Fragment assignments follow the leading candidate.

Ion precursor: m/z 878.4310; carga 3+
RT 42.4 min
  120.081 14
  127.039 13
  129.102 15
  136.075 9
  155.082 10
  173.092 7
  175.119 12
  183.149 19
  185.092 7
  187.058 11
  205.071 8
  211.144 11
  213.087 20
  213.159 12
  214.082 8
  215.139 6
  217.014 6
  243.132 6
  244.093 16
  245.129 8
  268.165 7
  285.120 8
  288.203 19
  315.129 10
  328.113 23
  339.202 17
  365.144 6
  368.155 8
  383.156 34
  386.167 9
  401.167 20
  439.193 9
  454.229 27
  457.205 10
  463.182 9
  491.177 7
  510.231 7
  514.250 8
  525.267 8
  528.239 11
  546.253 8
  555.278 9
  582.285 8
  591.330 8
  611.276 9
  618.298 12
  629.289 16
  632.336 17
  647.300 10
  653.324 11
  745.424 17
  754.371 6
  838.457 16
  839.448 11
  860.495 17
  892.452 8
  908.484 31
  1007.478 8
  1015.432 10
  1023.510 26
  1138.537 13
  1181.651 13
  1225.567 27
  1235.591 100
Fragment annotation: 175.119 = y1, 288.203 = y2, 632.336 = y5, 745.424 = y6, 908.484 = y7, 1023.510 = y8, 1138.537 = y9, 1235.591 = y10, 618.298 = y10 2+, 546.253 = b7, 647.300 = b8, 214.082 = b3-H2O, 285.120 = b4-H2O, 386.167 = b5-H2O, 457.205 = b6-H2O, 528.239 = b7-H2O, 629.289 = b8-H2O, 244.093 = DAG internal, 268.165 = AVP internal, 315.129 = QDA internal, 328.113 = PDD internal, 339.202 = PIQ internal, 454.229 = PIQD internal, 491.177 = PDDY internal, 525.267 = PIQDA internal, 582.285 = PIQDAG internal, 136.075 = immonium Y
Leading candidate: SGSATAATPIQDAGAVPDDYLNTELR (very likely, 90%)
Modified residues: none
Precursor mass error: +3.6 ppm
Share of listed intensity explained: 52%
Backbone bonds with an ion: 10 of 25
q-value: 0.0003

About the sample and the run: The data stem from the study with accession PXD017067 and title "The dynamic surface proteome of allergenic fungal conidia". The sample: organism: Alternaria alternata; material: resting conidia. Proteolytic enzyme: trypsin. Run on Q Exactive.